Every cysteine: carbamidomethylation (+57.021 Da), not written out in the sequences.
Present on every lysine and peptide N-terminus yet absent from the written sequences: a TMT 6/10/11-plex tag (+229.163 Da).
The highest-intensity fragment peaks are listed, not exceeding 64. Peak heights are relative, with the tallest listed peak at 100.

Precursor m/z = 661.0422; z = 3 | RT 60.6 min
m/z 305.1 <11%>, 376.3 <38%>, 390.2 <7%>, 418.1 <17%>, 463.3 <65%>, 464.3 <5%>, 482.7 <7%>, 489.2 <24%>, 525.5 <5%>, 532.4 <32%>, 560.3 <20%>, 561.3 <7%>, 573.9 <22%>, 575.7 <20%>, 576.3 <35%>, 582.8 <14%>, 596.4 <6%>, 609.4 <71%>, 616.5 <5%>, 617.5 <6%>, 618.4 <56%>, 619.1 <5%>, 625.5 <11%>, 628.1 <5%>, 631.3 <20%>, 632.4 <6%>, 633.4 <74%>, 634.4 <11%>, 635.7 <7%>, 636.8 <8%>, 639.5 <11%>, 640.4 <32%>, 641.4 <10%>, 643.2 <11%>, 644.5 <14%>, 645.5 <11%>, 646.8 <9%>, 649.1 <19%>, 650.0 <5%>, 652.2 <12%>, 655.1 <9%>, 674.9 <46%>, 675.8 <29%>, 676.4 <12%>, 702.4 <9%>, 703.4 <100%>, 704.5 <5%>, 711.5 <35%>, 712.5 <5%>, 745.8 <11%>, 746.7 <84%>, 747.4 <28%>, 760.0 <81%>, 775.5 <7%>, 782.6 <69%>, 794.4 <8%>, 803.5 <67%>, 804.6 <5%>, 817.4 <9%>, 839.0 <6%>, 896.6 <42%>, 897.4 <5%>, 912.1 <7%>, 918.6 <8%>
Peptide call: DNAHPAEVTALGISK, probability 0.99
PTMs: only the fixed ones | Theoretical neutral mass: 1980.1046 Da | Share of listed intensity explained: 56% | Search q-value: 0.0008 | Source protein: WD repeat and FYVE domain-containing protein 3 (WDFY3, Q8IZQ1) | Location: 3406-3420 | Precursor neutral mass: 1980.105 Da
Interpreted peaks: y1 at 376.3; b6++ at 418.1; y2 at 463.3; y2 isotope at 464.3; b7++ at 482.7; b8++ at 532.4; y9++ or b9-H2O++ at 573.9; y3 at 576.3; b9++ at 582.8; y10++ at 609.4; b10++ at 618.4; y4 at 633.4; y4 isotope at 634.4; precursor-H2O+++ at 655.1; b11++ at 674.9; b12++ at 703.4; b5-NH3 at 747.4; b13++ at 760.0; b14-H2O++ at 794.4; b14++ at 803.5; y6 or b6-H2O at 817.4; y7 at 918.6

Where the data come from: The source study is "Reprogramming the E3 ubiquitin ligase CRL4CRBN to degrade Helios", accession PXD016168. Sample species: Homo sapiens. Recorded for this sample: run type: fraction series; strain: Jurkat; material: cells; health: T-cell acute lymphoblastic leukemia cell line; time: 4 hours; tmt channels: vehicle (DMSO) x3, ALV1 1 µM, ALV2 1 µM; fraction: 6. The proteins underwent trypsin digestion. Measured on Orbitrap Fusion Lumos (CID). Low-resolution MS/MS; allow 0.5 m/z on fragment masses.